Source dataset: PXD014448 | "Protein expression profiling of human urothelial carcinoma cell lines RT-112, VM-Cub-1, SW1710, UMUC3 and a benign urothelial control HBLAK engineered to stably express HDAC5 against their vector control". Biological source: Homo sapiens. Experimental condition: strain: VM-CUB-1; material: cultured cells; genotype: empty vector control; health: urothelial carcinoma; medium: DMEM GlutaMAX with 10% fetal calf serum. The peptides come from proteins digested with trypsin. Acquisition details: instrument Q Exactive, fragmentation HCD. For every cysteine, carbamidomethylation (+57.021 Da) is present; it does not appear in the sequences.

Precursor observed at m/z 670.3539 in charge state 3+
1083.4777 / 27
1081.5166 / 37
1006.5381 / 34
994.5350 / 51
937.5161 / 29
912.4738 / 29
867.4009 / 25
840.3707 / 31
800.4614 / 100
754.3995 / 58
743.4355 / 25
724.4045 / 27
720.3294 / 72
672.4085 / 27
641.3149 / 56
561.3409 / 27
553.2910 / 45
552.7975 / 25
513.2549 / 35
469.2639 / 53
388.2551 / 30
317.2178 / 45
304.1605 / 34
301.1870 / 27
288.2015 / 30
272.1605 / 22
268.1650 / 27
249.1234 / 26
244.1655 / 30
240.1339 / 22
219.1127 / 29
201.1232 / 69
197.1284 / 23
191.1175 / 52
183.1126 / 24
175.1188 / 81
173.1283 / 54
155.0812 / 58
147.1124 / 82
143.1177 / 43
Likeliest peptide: CRPNLLITESTYATTIR [90%]
Formula: C86H145N25O28S; Precursor error: -0.6 ppm; Bonds covered: 5 of 16; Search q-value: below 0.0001; From protein: Integrator complex subunit 11 (INTS11, Q5TA45); Observed mass: 2008.040 Da
Fragment annotation:
1083.4777 / 27 <?>
1081.5166 / 37 <?>
1006.5381 / 34 <?>
994.5350 / 51 <?>
937.5161 / 29 <?>
912.4738 / 29 <y8>
867.4009 / 25 <?>
840.3707 / 31 <?>
800.4614 / 100 <?>
754.3995 / 58 <b6>
743.4355 / 25 <?>
724.4045 / 27 <?>
720.3294 / 72 <?>
672.4085 / 27 <?>
641.3149 / 56 <b5>
561.3409 / 27 <?>
553.2910 / 45 <?>
552.7975 / 25 <?>
513.2549 / 35 <?>
469.2639 / 53 <?>
388.2551 / 30 <?>
317.2178 / 45 <?>
304.1605 / 34 <?>
301.1870 / 27 <?>
288.2015 / 30 <y2>
272.1605 / 22 <?>
268.1650 / 27 <?>
249.1234 / 26 <?>
244.1655 / 30 <?>
240.1339 / 22 <?>
219.1127 / 29 <?>
201.1232 / 69 <?>
197.1284 / 23 <?>
191.1175 / 52 <?>
183.1126 / 24 <?>
175.1188 / 81 <y1>
173.1283 / 54 <?>
155.0812 / 58 <?>
147.1124 / 82 <?>
143.1177 / 43 <?>